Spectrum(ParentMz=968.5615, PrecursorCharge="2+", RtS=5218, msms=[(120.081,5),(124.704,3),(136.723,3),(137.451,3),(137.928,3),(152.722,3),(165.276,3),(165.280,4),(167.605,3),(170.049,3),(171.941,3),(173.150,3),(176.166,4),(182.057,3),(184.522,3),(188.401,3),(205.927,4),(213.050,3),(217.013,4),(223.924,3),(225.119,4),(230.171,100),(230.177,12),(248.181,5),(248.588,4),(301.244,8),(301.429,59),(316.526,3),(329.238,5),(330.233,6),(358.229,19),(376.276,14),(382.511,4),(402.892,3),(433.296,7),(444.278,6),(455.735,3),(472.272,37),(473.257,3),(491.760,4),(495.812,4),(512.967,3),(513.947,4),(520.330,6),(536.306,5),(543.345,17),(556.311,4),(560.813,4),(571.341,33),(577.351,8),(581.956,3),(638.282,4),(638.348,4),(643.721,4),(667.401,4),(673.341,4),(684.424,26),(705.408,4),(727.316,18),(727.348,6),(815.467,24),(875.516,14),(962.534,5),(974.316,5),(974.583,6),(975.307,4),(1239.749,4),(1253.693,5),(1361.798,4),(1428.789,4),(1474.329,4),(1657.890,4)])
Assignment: [+229.1629]-QNVIMFVGLQGSGK[+229.1629]
Certainty: 0.99
Modified residues: a TMT 6/10/11-plex tag on the N-terminus and a TMT 6/10/11-plex tag on K14 | Share of listed intensity explained: 55% | Measured neutral mass: 1935.108 Da | Order not shown by the fragments: G8-L9
Fragment ions: Imm-F (120.081), whole tag (230.171), a1 (330.233), b1 (358.229), y1 (376.276), y2 (433.296), a2 (444.278), b2 (472.272), y3 (520.330), a3 (543.345), b3 (571.341), y4 (577.351), b4-NH3 (667.401), b4 (684.424), y5 (705.408), b5 (815.467), y7 (875.516), b6 (962.534), y8 (974.583)

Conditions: organism=Mus musculus. Experimental condition: run type: fraction series; material: hippocampus; time: 12 months of age; extract: RIPA-insoluble fraction (8 M urea, 2% SDS); tmt mix: wild type and N40K transgenic; fraction: 35. For digestion, trypsin was used. Acquisition: HCD on Q Exactive HF.